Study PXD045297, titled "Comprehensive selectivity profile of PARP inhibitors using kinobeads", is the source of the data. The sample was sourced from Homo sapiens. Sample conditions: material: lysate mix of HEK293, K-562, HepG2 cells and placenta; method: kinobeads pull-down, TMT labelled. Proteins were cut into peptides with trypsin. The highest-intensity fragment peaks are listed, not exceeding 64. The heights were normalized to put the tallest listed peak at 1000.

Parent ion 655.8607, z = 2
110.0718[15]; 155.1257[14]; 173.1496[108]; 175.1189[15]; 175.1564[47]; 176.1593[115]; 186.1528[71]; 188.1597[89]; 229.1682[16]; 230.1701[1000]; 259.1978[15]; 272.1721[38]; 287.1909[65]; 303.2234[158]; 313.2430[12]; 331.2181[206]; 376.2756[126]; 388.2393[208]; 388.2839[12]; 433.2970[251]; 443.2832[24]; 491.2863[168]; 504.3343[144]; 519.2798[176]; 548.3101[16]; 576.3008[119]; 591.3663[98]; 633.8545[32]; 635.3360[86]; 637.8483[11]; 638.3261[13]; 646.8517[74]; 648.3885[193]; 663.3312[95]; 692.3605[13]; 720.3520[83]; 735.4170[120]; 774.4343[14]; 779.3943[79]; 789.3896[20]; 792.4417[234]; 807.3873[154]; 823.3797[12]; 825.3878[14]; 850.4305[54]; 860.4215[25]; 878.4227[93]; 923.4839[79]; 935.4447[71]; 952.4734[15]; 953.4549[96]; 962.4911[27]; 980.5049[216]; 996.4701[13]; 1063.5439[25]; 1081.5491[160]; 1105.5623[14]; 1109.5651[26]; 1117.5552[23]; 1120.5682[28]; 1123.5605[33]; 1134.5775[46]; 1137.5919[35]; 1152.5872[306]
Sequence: [+229.1629]-TGMGSGSAGK[+229.1629], very high, 99%
Mods: a TMT 6/10/11-plex tag on the N-terminus and a TMT 6/10/11-plex tag on K10; Elemental formula: C48[13C]8H97N13[15N]2O18S; Error: +0.2 ppm; Matched intensity: 74%; Source protein: C2 domain-containing protein 5 (C2CD5, Q86YS7); Residues: 317-326; Observed mass: 1309.707 Da; Residues whose order the peaks leave open: none
Peak identities:
y_1 376.2756
y_2 433.2970
y_3 504.3343
y_4 591.3663
y_5 648.3885
y_6 735.4170
y_7 792.4417
y_8 923.4839
y_9 980.5049
b_1 331.2181
b_2 388.2393
b_3 519.2798
b_4 576.3008
b_5 663.3312
b_6 720.3520
b_7 807.3873
b_8 878.4227
b_9 935.4447
y_7-H2O 774.4343
y_9-H2O 962.4911
b_8-H2O 860.4215
a_1 303.2234
a_3 491.2863
a_4 548.3101
a_5 635.3360
a_6 692.3605
a_7 779.3943
a_8 850.4305
precursor-H2O^2 646.8517
cleaved tag 230.1701